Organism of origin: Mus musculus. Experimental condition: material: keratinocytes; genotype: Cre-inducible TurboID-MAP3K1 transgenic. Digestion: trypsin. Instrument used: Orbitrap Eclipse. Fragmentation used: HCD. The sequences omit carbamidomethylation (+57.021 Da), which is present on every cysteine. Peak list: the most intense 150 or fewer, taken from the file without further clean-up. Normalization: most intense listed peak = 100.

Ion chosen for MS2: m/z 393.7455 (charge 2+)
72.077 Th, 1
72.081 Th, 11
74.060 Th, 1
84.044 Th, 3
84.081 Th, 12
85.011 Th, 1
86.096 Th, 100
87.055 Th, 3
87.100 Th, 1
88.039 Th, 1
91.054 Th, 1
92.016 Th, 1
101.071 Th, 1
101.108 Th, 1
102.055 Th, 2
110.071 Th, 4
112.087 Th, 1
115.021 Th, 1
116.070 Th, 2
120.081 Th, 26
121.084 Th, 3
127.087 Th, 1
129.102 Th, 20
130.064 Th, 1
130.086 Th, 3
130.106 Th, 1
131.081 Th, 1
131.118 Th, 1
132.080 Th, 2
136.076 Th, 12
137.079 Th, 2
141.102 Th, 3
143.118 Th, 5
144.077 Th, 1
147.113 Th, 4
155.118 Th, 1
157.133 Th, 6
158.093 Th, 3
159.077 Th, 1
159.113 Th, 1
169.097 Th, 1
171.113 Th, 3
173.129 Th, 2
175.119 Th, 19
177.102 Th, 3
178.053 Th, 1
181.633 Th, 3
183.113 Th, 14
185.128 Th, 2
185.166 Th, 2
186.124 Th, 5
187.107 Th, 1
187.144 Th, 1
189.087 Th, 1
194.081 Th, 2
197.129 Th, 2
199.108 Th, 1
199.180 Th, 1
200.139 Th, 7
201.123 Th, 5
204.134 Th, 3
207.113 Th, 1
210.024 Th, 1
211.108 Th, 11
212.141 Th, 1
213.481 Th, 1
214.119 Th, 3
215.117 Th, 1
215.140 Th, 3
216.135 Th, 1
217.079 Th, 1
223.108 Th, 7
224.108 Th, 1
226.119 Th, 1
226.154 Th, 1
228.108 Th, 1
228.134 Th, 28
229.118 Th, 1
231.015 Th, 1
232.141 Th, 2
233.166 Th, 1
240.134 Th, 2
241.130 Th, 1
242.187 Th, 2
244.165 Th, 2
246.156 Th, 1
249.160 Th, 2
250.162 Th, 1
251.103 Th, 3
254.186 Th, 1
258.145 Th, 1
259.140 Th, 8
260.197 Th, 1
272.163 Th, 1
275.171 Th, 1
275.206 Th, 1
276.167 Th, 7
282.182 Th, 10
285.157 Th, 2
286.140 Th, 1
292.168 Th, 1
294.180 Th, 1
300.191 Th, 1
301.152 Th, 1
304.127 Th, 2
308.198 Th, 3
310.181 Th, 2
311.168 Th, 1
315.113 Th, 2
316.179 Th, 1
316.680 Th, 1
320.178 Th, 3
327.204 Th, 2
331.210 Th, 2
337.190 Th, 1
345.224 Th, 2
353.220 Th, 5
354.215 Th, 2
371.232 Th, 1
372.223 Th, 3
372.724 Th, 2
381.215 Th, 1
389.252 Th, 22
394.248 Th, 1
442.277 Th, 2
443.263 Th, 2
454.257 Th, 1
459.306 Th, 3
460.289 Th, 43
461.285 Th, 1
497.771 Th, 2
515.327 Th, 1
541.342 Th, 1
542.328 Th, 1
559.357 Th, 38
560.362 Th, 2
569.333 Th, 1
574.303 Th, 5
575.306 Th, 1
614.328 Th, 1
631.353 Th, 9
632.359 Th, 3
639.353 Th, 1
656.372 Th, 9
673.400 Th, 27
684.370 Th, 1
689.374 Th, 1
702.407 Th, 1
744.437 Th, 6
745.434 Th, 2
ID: LNVALTR
Conf.: 90%
Modified residues: none
Elemental formula: C34H63N11O10
Calculated monoisotopic mass: 785.4759 Da
Cleavages seen: 6 of 6
Observed mass: 785.476 Da
Stretches of unproven order: none
Assigned peaks: 175.119 y1, 276.167 y2, 389.252 y3, 460.289 y4, 559.357 y5, 673.400 y6, 228.134 b2, 327.204 b3, 158.093 y1-NH3, 259.140 y2-NH3, 372.223 y3-NH3, 442.277 y4-H2O, 443.263 y4-NH3, 541.342 y5-H2O, 542.328 y5-NH3, 656.372 y6-NH3, 211.108 b2-NH3, 381.215 b4-NH3, 200.139 a2, 143.118 int VA-CO, 157.133 int AL-CO, 171.113 int VA, 185.128 int AL, 186.124 int NV-CO, 187.144 int LT-CO, 197.129 int LT-H2O, 214.119 int NV, 215.140 int LT, 285.157 int NVA, 72.081 imm V, 74.060 imm T, 86.096 imm L/I, 87.055 imm N, 112.087 imm R-NH3, 87.100 imm L/I M+1, 560.362 y5 M+1